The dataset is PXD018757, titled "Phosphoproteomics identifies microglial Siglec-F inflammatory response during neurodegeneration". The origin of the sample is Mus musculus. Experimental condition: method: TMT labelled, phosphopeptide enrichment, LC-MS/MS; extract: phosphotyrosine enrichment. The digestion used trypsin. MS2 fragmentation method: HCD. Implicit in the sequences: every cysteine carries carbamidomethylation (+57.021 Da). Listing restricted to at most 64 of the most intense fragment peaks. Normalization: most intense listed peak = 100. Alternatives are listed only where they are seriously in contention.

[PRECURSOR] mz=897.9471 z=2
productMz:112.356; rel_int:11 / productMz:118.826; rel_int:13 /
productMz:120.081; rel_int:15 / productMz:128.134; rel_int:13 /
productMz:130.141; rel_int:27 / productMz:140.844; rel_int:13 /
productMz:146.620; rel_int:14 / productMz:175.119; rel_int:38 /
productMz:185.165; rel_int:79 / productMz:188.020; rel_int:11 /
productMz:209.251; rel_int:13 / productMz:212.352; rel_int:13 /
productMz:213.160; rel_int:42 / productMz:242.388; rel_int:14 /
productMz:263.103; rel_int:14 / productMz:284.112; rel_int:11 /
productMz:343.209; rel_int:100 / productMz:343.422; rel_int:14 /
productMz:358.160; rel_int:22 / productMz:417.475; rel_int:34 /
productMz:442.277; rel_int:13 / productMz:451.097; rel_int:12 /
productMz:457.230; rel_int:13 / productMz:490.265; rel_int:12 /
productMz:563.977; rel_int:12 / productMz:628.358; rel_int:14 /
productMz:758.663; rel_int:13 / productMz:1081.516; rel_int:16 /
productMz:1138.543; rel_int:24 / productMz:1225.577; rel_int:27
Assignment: VIEDLSGPY(ph)IWVPAR
Est. probability: 99%
Chemical formula: C81H124N19O25P
Precursor error: +2.4 ppm
Matched intensity: 58%
Source protein: Disks large homolog 4 (Dlg4, Q62108)
Location: 707-721
Neutral mass: 1793.880 Da
Order taken from the database: V1-I2, E3-D4, P8-I10, P13-A14
Matched peaks: 175.119 y1, 185.165 a2, 213.160 b2, 343.209 y3, 358.160 internal IED, 442.277 y4, 457.230 b4, 628.358 y5, 1081.516 y8, 1138.543 y9, 1225.577 y10